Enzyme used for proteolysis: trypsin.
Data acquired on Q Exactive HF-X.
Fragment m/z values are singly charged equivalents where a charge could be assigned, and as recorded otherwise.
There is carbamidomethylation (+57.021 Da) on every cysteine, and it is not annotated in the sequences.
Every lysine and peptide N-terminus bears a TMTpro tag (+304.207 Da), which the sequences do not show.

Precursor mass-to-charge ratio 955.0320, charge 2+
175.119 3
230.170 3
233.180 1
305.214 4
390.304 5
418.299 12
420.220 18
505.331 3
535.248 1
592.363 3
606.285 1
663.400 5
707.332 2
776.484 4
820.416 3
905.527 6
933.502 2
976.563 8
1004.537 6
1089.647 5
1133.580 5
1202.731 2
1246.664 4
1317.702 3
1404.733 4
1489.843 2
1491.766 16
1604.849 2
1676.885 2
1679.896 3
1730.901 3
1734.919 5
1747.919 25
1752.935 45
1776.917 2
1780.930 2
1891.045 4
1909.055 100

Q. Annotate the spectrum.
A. y1 +R (175.119) | y4 +SAS (420.220) | y5 +D (535.248) | y6 +A (606.285) | y7 +T (707.332) | y8 +L (820.416) | y9 +I (933.502) | y10 +A (1004.537) | y11 +E (1133.580) | y12 +I (1246.664) | y13 +A (1317.702) | y14 +S (1404.733) | y15 +S (1491.766) | b1 +I (418.299) | b2 +S (505.331) | b3 +S (592.363) | b4 +A (663.400) | b5 +I (776.484) | b6 +E (905.527) | b7 +A (976.563) | b8 +I (1089.647) | b9 +L (1202.731) | b12 +TAD (1489.843) | a1 (390.304) | prec (1909.055) | tag ion (305.214)

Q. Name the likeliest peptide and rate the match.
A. ISSAIEAILTADSASR
Probability correct: 99%

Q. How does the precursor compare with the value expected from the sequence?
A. The deviation from the calculated m/z of 955.0317 is +0.3 ppm.

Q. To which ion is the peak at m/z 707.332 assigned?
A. m/z 707.332: y7, the last 7 residues (TADSASR), charge 1+.

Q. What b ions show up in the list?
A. b1, b2, b3, b4, b5, b6, b7, b8, b9 and b12.

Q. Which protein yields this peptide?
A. Ubiquitin carboxyl-terminal hydrolase (USP5, A0A9F2KTG9), residues 146 to 161.